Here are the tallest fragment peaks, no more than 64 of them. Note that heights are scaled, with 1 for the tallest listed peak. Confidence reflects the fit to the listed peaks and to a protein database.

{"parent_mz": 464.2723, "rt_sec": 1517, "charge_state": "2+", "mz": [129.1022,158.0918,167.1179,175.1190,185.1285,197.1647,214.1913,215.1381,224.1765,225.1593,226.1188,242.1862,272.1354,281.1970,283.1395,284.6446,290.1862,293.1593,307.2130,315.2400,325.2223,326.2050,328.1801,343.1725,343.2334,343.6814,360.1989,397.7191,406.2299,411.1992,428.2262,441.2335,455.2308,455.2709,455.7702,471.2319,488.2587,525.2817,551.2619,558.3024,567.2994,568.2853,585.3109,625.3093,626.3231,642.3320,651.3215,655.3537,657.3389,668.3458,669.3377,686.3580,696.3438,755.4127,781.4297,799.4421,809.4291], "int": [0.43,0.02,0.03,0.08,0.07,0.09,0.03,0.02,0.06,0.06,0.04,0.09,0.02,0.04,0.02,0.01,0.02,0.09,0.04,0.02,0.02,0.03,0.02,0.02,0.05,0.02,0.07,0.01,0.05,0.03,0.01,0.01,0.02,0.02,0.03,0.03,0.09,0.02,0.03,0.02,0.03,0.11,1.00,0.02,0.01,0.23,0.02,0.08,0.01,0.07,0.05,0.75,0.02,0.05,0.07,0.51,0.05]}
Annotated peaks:
175.1190 y1
360.1989 y3
488.2587 y4
585.3109 y5
293.1593 y5(2+)
686.3580 y6
343.6814 y6(2+)
799.4421 y7
242.1862 b2
343.2334 b3
158.0918 y1-17
343.1725 y3-17
471.2319 y4-17
568.2853 y5-17
284.6446 y5-17(2+)
668.3458 y6-18
669.3377 y6-17
781.4297 y7-18
224.1765 b2-18
225.1593 b2-17
325.2223 b3-18
326.2050 b3-17
214.1913 a2
315.2400 a3
455.2709 p-18(2+)
215.1381 internal-LT
226.1188 internal-PQ
283.1395 internal-PQG
411.1992 internal-PQGQ
Sequences that fit: {"KLTPQGQR": "99%"}
Modifications: none; Formula: C39H70N14O12; Monoisotopic mass: 926.5298 Da; Precursor error: +0.3 ppm; Intensity explained: 70%; From protein: Small ribosomal subunit protein eS19 (RPS19, P39019); Order not fixed by the main ion series: G6-Q7

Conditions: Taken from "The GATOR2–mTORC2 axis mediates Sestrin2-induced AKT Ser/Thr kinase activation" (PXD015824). Material from Homo sapiens was analysed. Sample details: strain: HepG2; material: cell lysate; extract: anti-Flag pull-down; time: 24 h after adenovirus. Digest: trypsin. Acquisition: HCD on Orbitrap Fusion.